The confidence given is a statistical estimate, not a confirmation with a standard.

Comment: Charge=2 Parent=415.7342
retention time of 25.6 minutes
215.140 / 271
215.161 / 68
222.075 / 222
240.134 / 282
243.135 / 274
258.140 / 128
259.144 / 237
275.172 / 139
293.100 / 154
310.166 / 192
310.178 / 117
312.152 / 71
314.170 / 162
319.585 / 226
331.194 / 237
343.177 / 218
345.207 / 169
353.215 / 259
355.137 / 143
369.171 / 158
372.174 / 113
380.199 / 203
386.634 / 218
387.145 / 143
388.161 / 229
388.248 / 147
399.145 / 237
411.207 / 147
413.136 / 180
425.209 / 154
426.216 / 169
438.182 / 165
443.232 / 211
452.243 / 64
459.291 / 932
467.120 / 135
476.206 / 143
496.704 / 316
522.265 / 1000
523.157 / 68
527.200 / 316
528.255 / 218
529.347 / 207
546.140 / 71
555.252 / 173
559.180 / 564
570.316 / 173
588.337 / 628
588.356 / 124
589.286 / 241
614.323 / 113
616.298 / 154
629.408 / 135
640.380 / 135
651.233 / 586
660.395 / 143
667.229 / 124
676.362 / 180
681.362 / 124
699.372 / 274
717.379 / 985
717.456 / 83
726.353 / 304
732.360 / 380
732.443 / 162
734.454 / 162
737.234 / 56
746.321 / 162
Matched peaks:
ion	m/z
a(2)	215.140
b(2)	243.135
y(2)	275.172
internal EAL	314.170
b(3)	372.174
b(4)-18	425.209
y(4)	459.291
y(5)	588.337
y(6)-18	699.372
y(6)	717.379
Call: LEEALQK - very likely
Monoisotopic mass: 829.4545 Da
Precursor error: -0.8 ppm
Share of listed intensity explained: 25%
Bond coverage: 4 of 6
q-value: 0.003
From protein: Keratin, type II cytoskeletal 5 (KRT5, P13647)
Position in protein: 435-441
Taxon: Homo sapiens
Specificity: one end was not made by the enzyme
Order not fixed by the main ion series: A4-L5, Q6-K7

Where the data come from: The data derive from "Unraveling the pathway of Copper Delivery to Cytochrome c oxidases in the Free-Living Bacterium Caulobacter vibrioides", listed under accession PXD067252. Taxonomy: Caulobacter vibrioides NA1000. Experimental condition: strain: NA1000; material: whole cells. The digesting enzyme was trypsin. Analysis was carried out on timsTOF Pro.